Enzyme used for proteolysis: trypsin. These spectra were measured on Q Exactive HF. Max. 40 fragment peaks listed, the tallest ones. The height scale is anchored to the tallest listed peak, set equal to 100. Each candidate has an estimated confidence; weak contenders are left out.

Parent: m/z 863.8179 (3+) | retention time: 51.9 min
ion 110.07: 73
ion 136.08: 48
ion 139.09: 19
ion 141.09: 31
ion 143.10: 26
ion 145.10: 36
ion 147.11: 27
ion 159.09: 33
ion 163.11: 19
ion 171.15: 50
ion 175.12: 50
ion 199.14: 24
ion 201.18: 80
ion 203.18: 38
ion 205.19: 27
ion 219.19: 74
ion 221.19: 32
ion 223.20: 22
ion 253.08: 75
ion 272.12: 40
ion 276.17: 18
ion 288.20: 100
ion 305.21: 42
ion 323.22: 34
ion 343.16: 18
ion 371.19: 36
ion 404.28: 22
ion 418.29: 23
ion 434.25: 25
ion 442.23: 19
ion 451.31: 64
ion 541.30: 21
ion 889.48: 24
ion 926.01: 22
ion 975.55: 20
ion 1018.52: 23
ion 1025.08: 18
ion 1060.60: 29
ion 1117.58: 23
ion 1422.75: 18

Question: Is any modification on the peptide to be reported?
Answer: Yes; an iTRAQ 8-plex tag on K11.

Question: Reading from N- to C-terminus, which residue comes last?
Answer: R, arginine.

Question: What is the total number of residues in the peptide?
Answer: Residues: 23.

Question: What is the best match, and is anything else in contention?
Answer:
1) VVDGVAVVSDK[+304.2054]VVEGAAVVSETR - 99%

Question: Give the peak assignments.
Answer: {"a2+": 171.15, "y1+": 175.12, "b2+": 199.14, "VDG internal": 272.12, "y2+": 276.17, "DGVA internal": 343.16, "b4+": 371.19, "b6+": 541.30, "y9+": 889.48, "y15++": 926.01, "y16++": 975.55, "y10+": 1018.52, "y17++": 1025.08, "y18++": 1060.60, "y11+": 1117.58}

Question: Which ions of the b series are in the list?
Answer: b2, b4 and b6.